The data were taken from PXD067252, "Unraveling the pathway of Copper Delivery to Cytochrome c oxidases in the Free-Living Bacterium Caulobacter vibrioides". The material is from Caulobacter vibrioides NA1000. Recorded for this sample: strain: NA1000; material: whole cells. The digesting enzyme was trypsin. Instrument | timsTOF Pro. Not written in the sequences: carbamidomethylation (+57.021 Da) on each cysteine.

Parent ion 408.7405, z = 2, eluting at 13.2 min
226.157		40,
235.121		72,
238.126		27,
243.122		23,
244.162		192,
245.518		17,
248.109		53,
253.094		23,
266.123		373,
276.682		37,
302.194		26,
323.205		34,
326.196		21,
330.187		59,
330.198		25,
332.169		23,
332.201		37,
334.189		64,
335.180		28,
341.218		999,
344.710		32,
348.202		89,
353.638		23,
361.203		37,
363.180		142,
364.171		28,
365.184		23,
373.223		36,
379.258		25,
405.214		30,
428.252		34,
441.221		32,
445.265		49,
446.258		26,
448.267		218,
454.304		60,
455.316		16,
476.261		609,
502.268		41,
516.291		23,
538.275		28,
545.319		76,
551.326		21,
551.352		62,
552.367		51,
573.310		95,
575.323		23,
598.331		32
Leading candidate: LQVLMGR
Assignment confidence: possible, 55%
Fragment assignments: 323.21 is b3-18, 341.22 is b3, 363.18 is y3, 454.30 is b4, 476.26 is y4, 575.32 is y5